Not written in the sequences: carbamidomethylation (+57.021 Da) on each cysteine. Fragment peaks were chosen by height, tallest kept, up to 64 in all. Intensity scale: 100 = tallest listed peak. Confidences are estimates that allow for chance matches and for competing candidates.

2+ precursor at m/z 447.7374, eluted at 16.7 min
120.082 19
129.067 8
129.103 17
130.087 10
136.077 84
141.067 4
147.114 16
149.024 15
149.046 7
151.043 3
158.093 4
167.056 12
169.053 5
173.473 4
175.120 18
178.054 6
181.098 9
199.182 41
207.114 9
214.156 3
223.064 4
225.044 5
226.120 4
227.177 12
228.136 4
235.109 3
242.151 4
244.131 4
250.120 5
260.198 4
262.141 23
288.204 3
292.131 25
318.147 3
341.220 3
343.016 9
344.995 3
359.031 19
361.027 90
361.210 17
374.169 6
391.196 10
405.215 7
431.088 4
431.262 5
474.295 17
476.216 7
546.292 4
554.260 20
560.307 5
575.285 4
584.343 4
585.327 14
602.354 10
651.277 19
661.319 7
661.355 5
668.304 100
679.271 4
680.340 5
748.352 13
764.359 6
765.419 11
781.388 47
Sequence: ILNYSER - very high
Mods: none
Backbone bonds with an ion: 5 of 6
Assignments: 136.077: imm Y, 158.093: y1-17, 175.120: y1, 199.182: a2, 227.177: b2, 228.136: internal LN, 341.220: b3, 374.169: y3-17, 391.196: y3, 554.260: y4, 651.277: y5-17, 668.304: y5, 764.359: y6-17, 781.388: y6
Apparently also in the isolation window: GAYQIVDK [z=2] - 129.067: b2, 147.114: y1, 262.141: y2, 292.131: b3, 361.210: y3, 474.295: y4, 602.354: y5, 765.419: y6

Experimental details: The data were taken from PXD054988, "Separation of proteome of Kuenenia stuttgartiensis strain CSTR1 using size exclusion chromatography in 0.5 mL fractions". The sample was sourced from Candidatus Kuenenia stuttgartensis. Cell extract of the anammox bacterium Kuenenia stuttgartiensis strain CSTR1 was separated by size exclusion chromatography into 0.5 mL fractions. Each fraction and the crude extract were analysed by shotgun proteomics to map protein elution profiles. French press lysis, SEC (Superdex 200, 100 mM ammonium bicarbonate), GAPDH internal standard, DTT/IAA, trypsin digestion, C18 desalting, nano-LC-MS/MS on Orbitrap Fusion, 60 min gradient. Sample conditions: run type: fraction series; strain: CSTR1; material: cell extract; extract: size exclusion fraction F3 (0.5 mL); fraction: F3. The protein sample was treated with trypsin for digestion. The mass spectrometer used was Orbitrap Fusion, with HCD as the fragmentation method.